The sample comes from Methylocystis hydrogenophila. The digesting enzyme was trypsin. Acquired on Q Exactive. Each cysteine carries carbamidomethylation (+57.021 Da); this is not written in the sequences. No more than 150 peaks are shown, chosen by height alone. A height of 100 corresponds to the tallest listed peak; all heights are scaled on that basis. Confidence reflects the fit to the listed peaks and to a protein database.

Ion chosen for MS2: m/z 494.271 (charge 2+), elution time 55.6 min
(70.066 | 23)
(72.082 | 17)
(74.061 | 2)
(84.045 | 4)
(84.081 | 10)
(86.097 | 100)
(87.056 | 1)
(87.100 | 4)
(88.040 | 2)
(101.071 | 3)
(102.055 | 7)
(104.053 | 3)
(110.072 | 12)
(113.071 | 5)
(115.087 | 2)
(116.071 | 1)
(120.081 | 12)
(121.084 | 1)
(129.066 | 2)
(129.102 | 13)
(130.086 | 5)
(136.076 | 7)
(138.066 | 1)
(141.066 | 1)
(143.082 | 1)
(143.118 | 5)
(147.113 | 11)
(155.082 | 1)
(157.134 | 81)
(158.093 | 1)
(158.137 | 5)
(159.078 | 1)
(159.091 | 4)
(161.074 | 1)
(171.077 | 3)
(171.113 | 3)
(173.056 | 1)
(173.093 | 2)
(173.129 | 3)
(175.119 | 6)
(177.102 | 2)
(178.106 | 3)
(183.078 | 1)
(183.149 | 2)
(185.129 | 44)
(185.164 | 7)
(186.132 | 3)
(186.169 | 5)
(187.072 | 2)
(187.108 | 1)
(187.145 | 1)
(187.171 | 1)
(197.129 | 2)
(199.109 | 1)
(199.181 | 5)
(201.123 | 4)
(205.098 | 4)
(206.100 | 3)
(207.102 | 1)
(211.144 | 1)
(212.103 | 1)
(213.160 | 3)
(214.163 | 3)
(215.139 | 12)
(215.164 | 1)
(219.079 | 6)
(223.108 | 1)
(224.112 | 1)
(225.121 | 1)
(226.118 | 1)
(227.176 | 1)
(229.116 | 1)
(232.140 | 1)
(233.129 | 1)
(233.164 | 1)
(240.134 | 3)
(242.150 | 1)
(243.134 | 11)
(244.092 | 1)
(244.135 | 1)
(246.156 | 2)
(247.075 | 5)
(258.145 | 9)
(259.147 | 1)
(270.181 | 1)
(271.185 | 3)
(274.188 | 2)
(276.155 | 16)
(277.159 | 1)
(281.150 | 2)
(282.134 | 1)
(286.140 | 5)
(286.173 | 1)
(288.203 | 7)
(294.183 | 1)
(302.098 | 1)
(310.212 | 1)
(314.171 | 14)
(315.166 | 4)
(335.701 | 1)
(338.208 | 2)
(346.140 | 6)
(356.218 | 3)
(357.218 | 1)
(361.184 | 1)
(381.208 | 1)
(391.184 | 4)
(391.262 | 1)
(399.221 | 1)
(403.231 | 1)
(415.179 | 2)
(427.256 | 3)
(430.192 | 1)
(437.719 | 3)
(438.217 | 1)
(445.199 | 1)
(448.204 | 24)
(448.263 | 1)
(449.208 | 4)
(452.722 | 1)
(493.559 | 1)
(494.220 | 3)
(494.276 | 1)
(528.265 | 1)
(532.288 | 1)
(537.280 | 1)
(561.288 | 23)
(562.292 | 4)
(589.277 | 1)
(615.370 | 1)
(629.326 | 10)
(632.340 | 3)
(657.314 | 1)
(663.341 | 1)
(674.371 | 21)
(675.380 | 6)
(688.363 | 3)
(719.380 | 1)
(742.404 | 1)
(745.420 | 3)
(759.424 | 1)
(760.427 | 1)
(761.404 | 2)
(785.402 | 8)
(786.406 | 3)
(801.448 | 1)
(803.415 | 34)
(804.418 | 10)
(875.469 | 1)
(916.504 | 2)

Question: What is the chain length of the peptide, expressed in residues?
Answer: It has 9 residues.

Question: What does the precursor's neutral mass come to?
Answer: Neutral mass: 986.527 Da; formula: (m/z − 1.00728) × 2.

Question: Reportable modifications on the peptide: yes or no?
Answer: No, there is none to report.

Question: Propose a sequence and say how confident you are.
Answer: ALELLGDEK
Confidence: 99%

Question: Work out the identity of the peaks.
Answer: 84.045 -> immonium E-18; 84.081 -> immonium K-17; 86.097 -> immonium L/I; 87.100 -> immonium L/I iso1; 88.040 -> immonium D; 102.055 -> immonium E; 129.102 -> y1-18; 130.086 -> y1-17; 143.118 -> int. LG-28; 147.113 -> y1; 157.134 -> a2; 158.137 -> a2 iso1; 171.113 -> int. LG; 173.056 -> int. GD; 185.129 -> b2; 186.132 -> b2 iso1; 199.181 -> int. LL-28; 215.139 -> int. LE-28; 227.176 -> int. LL; 243.134 -> int. LE; 244.135 -> int. LE iso1; 258.145 -> y2-18; 259.147 -> y2-18 iso1; 276.155 -> y2; 277.159 -> y2 iso1; 281.150 -> y5^2; 286.140 -> int. LGD; 286.173 -> a3; 302.098 -> int. GDE; 314.171 -> b3; 338.208 -> int. LEL-18; 356.218 -> int. LEL; 357.218 -> int. LEL iso1; 391.184 -> y3; 399.221 -> int. LLGD; 427.256 -> b4; 430.192 -> y4-18; 448.204 -> y4; 449.208 -> y4 iso1; 494.276 -> precursor^2; 561.288 -> y5; 562.292 -> y5 iso1; 674.371 -> y6; 675.380 -> y6 iso1; 785.402 -> y7-18; 786.406 -> y7-18 iso1; 803.415 -> y7; 804.418 -> y7 iso1; 916.504 -> y8

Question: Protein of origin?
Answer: 1-deoxy-D-xylulose-5-phosphate synthase (dxs, A0A9W6GR39, Methylocystis echinoides), residues 626 to 634 (not unique: other genes encoding it, 1).

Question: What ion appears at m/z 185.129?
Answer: For m/z 185.129, the assignment is b2: the first 2 residues (AL), charge 1+.

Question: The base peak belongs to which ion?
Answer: For m/z 86.097, the assignment is immonium L/I: the immonium ion of leucine or isoleucine.